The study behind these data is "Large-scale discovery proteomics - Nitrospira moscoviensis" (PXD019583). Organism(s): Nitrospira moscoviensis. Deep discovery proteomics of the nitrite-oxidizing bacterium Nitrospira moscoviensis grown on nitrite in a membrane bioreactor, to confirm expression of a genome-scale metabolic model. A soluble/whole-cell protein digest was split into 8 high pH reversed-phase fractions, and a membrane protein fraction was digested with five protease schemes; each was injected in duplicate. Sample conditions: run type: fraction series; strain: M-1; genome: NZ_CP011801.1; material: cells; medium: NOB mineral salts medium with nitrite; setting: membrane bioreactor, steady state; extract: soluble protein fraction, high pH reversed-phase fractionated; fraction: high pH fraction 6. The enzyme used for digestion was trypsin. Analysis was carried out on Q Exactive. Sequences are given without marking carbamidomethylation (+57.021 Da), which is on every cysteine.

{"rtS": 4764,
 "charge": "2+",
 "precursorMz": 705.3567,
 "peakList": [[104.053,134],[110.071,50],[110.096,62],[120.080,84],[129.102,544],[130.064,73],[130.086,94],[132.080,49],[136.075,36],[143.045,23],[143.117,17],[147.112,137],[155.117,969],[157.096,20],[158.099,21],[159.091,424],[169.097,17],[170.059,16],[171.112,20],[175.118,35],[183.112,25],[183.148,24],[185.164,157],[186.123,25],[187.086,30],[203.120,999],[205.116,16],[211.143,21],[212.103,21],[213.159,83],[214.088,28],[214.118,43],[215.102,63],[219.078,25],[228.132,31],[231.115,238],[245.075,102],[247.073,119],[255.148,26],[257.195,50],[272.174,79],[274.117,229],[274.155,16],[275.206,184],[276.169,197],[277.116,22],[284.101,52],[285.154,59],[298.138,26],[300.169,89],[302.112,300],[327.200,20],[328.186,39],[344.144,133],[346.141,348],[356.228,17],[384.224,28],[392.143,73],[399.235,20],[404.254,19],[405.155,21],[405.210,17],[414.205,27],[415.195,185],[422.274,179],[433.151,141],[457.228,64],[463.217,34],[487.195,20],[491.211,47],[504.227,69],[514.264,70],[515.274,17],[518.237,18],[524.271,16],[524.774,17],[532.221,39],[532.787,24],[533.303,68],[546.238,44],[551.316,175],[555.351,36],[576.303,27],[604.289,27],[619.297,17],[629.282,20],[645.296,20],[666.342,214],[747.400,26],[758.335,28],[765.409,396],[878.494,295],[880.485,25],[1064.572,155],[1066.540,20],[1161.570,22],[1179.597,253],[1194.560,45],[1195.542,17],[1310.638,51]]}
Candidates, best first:
  VMDWLVDEFKK (0.99)
Modifications: none; Calculated mass: 1408.7061 Da; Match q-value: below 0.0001; From protein: Chaperone protein DnaK (dnaK, A0A0K2GDF1); Taxon: Nitrospira moscoviensis; Precursor neutral mass: 1408.699 Da
Matched peaks: 147.112: y1 +K | 275.206: y2 +K | 422.274: y3 +F | 551.316: y4 +E | 666.342: y5 +D | 765.409: y6 +V | 878.494: y7 +L | 1064.572: y8 +W | 532.787: y8 2+ | 1179.597: y9 +D | 1310.638: y10 +M | 231.115: b2 +VM | 346.141: b3 +D | 532.221: b4 +W | 129.102: y1-H2O | 130.086: y1-NH3 | 257.195: y2-H2O | 533.303: y4-H2O | 747.400: y6-H2O | 524.271: y8-NH3 2+ | 203.120: a2 | 504.227: a4 | 185.164: int LV-CO | 213.159: int LV | 215.102: int VD | 219.078: int MD-CO | 245.075: int DE | 247.073: int MD | 272.174: int WL-CO | 274.117: int DW-CO | 276.169: int FK | 277.116: int EF | 300.169: int WL | 302.112: int DW | 328.186: int LVD | 344.144: int VDE | 392.143: int DEF | 399.235: int WLV | 405.210: int EFK | 415.195: int DWL | 433.151: int MDW | 457.228: int LVDE | 491.211: int VDEF | 514.264: int DWLV | 546.238: int MDWL | 104.053: immonium M | 120.080: immonium F | 159.091: immonium W | 524.774: y8-NH3 2+ iso1